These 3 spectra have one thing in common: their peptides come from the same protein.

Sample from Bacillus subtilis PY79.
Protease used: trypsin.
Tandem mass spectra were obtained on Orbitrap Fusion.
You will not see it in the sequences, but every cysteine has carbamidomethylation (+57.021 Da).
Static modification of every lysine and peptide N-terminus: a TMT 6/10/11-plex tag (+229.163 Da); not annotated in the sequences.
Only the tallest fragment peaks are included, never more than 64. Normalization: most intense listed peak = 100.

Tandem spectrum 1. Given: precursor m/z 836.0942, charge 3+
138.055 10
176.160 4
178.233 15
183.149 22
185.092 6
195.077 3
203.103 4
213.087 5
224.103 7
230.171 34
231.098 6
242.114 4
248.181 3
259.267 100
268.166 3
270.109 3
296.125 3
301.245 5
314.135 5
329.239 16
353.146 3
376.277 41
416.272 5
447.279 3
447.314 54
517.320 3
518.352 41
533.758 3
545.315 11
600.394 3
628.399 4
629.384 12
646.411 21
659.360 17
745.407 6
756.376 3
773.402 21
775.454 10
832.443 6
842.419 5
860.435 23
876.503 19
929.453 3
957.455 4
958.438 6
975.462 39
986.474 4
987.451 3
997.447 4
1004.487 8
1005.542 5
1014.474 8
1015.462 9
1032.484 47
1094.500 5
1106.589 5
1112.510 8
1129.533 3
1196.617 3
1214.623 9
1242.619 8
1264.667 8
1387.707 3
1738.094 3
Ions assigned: 376.28: y1; 447.31: y2; 518.35: y3; 646.41: y4; 775.45: y5; 876.50: y6; 1005.54: y7; 1106.59: y8; 1264.67: y10; 329.24: b1; 416.27: b2; 545.32: b3; 659.36: b4; 773.40: b5; 860.44: b6; 975.46: b7; 1032.48: b8; 1129.53: b9; 1242.62: b10; 628.40: y4-H2O; 629.38: y4-NH3; 756.38: b5-NH3; 842.42: b6-H2O; 957.46: b7-H2O; 958.44: b7-NH3; 1014.47: b8-H2O; 1015.46: b8-NH3; 1112.51: b9-NH3; 301.25: a1; 517.32: a3; 745.41: a5; 832.44: a6; 1004.49: a8; 1214.62: a10; 185.09: int(TT-H2O); 203.10: int(TT); 213.09: int(TE-H2O); 231.10: int(TE); 268.17: int(GPI); 270.11: int(N(deam)GP); 230.17: tag ion
Hits:
- VSENNSN(deam)GPIGTTETEQAAK	high, 99%

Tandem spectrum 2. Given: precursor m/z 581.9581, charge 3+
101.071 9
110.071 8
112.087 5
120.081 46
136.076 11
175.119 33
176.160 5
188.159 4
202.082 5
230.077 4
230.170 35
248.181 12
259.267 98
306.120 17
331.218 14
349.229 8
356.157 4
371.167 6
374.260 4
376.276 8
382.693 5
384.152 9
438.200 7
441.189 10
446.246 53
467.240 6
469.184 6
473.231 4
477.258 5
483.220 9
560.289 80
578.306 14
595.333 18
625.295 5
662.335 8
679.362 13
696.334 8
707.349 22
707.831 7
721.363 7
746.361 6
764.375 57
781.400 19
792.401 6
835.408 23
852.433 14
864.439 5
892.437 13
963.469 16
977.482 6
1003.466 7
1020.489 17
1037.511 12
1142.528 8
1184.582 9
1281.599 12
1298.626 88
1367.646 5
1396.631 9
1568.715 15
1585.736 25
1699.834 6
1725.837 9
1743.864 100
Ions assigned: 175.12: y1; 595.33: y4; 781.40: y6; 852.43: y7; 1037.51: y9; 1184.58: y10; 1298.63: y11; 331.22: b1; 446.25: b2; 560.29: b3; 764.38: b5; 892.44: b6; 963.47: b7; 1020.49: b8; 477.26: y3-NH3; 578.31: y4-NH3; 835.41: y7-NH3; 1281.60: y11-NH3; 746.36: b5-H2O; 1003.47: b8-NH3; 1396.63: b11-NH3; 864.44: a6; 1743.86: prec; 202.08: int(N(deam)N-CO); 230.08: int(N(deam)N); 101.07: imm Q; 112.09: imm R-NH3; 120.08: imm F; 136.08: imm Y; 230.17: tag ion
Hits:
- TN(deam)NFGQAGETYRR	high, 98%

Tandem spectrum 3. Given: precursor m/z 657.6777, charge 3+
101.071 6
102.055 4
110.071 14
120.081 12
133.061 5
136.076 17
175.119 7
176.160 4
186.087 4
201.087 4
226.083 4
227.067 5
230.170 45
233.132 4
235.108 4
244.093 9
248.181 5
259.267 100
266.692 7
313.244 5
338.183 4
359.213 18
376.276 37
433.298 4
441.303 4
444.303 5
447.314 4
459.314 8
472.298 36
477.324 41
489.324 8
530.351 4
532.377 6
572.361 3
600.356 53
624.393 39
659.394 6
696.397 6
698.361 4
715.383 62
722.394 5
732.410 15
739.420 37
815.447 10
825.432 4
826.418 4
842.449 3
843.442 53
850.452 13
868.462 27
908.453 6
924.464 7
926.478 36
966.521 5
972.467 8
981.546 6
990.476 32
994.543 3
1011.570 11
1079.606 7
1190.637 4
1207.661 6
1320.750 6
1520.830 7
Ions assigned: 376.28: y1; 477.32: y2; 624.39: y3; 739.42: y4; 868.46: y5; 981.55: y6; 359.21: b1; 472.30: b2; 600.36: b3; 715.38: b4; 843.44: b5; 990.48: b6; 459.31: y2-H2O; 722.39: y4-NH3; 850.45: y5-H2O; 698.36: b4-NH3; 825.43: b5-H2O; 826.42: b5-NH3; 926.48: b6-CH4SO; 972.47: b6-H2O; 444.30: a2; 572.36: a3; 815.45: a5; 244.09: int(QD); 101.07: imm Q; 102.06: imm E; 120.08: imm F; 230.17: tag ion
Hits:
- EIQDQM(ox)IEN(deam)FTK	high, 99%

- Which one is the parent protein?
  Catalase X (katX, P94377).

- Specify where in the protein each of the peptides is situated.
  TNNFGQAGETYRR (454-466), EIQDQMIENFTK (489-500), VSENNSNGPIGTTETEQAAK (516-535).

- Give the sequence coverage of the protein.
  8% coverage, from 45 of 547 residues.